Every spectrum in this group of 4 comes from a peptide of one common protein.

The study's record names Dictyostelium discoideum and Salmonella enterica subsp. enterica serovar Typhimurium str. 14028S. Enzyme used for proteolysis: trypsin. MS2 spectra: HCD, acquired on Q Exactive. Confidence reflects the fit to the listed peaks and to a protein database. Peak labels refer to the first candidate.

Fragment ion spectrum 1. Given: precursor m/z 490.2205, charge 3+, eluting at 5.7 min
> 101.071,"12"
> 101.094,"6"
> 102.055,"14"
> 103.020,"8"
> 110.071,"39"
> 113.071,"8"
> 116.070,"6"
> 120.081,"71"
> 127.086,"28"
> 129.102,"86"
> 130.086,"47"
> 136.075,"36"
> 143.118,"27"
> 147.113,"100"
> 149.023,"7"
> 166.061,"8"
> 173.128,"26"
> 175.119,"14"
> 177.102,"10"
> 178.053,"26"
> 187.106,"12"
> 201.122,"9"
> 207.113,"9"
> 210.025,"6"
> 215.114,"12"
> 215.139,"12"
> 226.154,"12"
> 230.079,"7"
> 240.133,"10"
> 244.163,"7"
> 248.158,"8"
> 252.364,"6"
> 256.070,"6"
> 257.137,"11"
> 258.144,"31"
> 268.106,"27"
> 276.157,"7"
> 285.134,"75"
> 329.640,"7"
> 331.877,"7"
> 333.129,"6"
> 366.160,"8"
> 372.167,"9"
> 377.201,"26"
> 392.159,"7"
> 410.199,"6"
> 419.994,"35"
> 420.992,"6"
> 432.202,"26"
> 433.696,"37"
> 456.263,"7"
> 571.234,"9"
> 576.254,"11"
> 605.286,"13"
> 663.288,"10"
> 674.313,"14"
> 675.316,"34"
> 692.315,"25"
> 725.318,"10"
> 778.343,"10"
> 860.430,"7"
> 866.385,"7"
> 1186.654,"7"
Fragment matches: 110.071 H immonium | 120.081 F immonium | 129.102 y(1)-H2O | 130.086 y(1)-NH3 | 147.113 y(1) | 257.137 a(2) | 258.144 y(2)-H2O | 276.157 y(2) | 285.134 b(2) | 372.167 int HFS | 377.201 y(3) | 432.202 b(3) | 576.254 b(5) | 605.286 y(5) | 663.288 b(6) | 674.313 y(6)-H2O | 692.315 y(6)
Suggested sequence: FHFSGSNSNNTQ(deam)K, probability 0.95

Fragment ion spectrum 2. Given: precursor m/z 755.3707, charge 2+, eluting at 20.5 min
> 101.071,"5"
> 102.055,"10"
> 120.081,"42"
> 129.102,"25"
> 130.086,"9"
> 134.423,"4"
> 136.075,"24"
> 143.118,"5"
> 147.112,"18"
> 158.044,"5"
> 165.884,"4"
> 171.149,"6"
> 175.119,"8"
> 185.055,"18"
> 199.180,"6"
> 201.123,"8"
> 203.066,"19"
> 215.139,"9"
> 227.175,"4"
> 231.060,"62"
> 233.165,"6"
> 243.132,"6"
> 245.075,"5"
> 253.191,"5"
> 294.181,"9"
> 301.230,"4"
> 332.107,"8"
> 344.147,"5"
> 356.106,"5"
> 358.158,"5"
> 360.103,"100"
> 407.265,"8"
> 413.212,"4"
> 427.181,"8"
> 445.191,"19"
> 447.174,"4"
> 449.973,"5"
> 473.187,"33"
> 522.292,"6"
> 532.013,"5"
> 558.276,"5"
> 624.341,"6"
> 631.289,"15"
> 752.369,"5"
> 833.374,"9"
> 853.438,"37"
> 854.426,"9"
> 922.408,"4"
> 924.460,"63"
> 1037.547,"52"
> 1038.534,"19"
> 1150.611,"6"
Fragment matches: 102.055 E immonium | 120.081 F immonium | 129.102 y(1)-H2O | 130.086 y(1)-NH3 | 147.112 y(1) | 199.180 int IL-CO | 203.066 a(2) | 215.139 int EI-CO | 227.175 int IL | 231.060 b(2) | 243.132 int EI | 245.075 int DE | 294.181 y(2) | 332.107 a(3) | 358.158 int DEI | 360.103 b(3) | 407.265 y(3) | 445.191 a(4) | 447.174 int TETD | 473.187 b(4) | 522.292 y(4) | 853.438 y(7) | 924.460 y(8) | 1037.547 y(9)
Suggested sequence: N(deam)DEILATETDLFK, probability 0.98

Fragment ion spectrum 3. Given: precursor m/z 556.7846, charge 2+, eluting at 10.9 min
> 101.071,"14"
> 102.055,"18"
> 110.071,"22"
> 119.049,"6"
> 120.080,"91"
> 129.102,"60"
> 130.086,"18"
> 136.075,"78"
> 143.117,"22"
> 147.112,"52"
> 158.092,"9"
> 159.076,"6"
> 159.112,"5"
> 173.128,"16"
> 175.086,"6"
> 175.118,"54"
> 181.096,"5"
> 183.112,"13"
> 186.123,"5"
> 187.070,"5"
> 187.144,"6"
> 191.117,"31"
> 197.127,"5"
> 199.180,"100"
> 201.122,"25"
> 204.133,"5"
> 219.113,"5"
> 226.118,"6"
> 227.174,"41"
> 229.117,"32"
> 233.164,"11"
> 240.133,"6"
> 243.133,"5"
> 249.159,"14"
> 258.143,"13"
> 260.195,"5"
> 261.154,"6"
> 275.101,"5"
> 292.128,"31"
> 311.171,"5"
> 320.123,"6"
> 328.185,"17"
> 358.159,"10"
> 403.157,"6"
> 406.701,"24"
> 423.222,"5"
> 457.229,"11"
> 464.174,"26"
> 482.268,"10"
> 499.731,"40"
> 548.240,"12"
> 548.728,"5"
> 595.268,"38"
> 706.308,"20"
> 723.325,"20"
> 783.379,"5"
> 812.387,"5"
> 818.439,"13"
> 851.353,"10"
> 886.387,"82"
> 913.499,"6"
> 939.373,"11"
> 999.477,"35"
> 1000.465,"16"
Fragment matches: 101.071 Q immonium | 102.055 E immonium | 120.080 F immonium | 129.102 y(1)-H2O | 130.086 y(1)-NH3 | 136.075 Y immonium | 147.112 y(1) | 199.180 a(2) | 227.174 b(2) | 258.143 y(2)-H2O | 292.128 int YQ | 320.123 int D(cam)F | 423.222 y(3) | 464.174 int YQD(cam) | 595.268 y(4) | 706.308 y(5)-NH3 | 723.325 y(5) | 886.387 y(6) | 999.477 y(7)
Suggested sequence: ILYQD(cam)FEK, probability 0.90

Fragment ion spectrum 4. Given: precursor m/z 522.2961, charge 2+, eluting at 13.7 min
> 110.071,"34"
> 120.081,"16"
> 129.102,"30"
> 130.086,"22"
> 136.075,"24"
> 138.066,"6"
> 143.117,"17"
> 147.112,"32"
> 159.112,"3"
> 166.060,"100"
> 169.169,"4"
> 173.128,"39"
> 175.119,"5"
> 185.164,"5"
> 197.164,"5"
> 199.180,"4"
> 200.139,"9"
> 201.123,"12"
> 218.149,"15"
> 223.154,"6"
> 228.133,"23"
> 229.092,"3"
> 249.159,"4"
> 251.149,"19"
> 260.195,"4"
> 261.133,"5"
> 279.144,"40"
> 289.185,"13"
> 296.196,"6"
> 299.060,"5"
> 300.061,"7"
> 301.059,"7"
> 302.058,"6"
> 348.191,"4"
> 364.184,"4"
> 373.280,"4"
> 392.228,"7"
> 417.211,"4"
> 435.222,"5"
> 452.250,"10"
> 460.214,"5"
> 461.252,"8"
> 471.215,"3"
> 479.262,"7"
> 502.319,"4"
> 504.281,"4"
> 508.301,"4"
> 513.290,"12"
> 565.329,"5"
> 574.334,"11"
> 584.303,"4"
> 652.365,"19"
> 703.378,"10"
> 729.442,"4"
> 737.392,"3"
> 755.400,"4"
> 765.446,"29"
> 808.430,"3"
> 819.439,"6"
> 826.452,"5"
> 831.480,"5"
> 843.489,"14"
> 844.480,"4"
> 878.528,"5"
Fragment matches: 110.071 H immonium | 129.102 y(1)-H2O | 130.086 y(1)-NH3 | 136.075 Y immonium | 138.066 a(1) | 147.112 y(1) | 166.060 b(1) | 200.139 y(2)-H2O | 201.123 y(2)-NH3 | 218.149 y(2) | 251.149 a(2) | 261.133 b(2)-H2O | 279.144 b(2) | 289.185 y(3) | 348.191 int LYA | 364.184 int SLY | 392.228 b(3) | 435.222 y(4)-NH3 | 452.250 y(4) | 461.252 b(4)-H2O | 479.262 b(4) | 513.290 p-H2O++ | 565.329 y(5) | 574.334 b(5)-H2O | 652.365 y(6) | 737.392 b(6)-H2O | 755.400 b(6) | 765.446 y(7) | 808.430 b(7)-H2O | 826.452 b(7) | 878.528 y(8)
Suggested sequence: (fo)-HILSLYAAK, probability 0.90

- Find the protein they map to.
  Glutamate dehydrogenase 2 (glud2, Q54VI3, Dictyostelium discoideum).

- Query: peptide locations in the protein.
  HILSLYAAK (89-97), NDEILATETDLFK (225-237), ILYQDFEK (441-448), FHFSGSNSNNTQK (449-461).

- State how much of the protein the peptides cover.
  Of the 1042 residues in the protein, the peptides cover 43, or 4%.